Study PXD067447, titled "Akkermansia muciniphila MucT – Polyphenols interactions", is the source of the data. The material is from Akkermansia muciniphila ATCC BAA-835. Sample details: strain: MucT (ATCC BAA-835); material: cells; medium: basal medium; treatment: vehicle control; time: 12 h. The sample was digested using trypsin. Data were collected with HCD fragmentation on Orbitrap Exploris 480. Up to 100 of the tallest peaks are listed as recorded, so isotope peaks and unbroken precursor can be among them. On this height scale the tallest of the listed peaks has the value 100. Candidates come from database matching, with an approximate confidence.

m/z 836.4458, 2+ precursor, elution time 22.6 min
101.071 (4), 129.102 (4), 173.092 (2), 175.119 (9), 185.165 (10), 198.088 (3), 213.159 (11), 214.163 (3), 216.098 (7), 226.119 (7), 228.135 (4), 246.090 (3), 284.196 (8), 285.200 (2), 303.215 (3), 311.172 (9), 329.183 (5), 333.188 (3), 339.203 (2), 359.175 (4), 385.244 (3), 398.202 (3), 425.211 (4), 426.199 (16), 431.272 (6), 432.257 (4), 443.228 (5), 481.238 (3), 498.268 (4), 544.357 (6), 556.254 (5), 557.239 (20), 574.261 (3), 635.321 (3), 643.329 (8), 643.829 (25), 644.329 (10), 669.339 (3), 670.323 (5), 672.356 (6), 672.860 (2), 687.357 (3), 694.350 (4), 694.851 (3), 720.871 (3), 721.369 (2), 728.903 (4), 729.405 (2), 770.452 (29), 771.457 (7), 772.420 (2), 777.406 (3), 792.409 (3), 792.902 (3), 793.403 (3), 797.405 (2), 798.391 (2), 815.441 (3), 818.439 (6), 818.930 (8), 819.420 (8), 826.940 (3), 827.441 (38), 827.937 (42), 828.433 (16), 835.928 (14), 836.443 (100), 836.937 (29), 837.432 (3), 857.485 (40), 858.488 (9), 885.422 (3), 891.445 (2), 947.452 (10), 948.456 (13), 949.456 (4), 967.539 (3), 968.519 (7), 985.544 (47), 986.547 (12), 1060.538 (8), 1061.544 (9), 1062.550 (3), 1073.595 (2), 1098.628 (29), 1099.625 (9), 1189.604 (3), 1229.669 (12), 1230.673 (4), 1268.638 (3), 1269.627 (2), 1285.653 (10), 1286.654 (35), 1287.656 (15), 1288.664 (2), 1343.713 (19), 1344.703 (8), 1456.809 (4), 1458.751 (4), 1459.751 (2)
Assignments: 175.119 is y1; 303.215 is y2; 431.272 is y3; 544.357 is y4; 770.452 is y6; 857.485 is y7; 985.544 is y8; 1098.628 is y9; 1229.669 is y10; 1343.713 is y11; 672.356 is y11^2+; 1456.809 is y12; 728.903 is y12^2+; 772.420 is y13^2+; 216.098 is b2; 329.183 is b3; 443.228 is b4; 574.261 is b5; 687.357 is b6; 967.539 is y8-H2O; 968.519 is y8-NH3; 198.088 is b2-H2O; 311.172 is b3-H2O; 425.211 is b4-H2O; 426.199 is b4-NH3; 556.254 is b5-H2O; 557.239 is b5-NH3; 669.339 is b6-H2O; 670.323 is b6-NH3; 797.405 is b7-H2O; 798.391 is b7-NH3; 885.422 is b8-NH3; 101.071 is a1; 827.441 is parent-H2O^2+; 827.937 is parent-NH3^2+; 836.443 is parent^2+; 228.135 is int IN; 246.090 is int NM; 359.175 is int INM; 672.860 is y11^2+ isotope; 729.405 is y12^2+ isotope; 771.457 is y6 isotope; 828.433 is parent-NH3^2+ isotope; 858.488 is y7 isotope; 986.547 is y8 isotope; 1099.625 is y9 isotope; 1230.673 is y10 isotope
Likeliest peptide: QSINMLQSPEIQKR
Estimated confidence: 0.99
Lower-ranked matches: n/a
PTMs: none; Molecular formula: C70H122N22O23S; Calculated monoisotopic mass: 1670.8774 Da; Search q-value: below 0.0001; Organism: Akkermansia muciniphila; Order taken from the database: P9-E10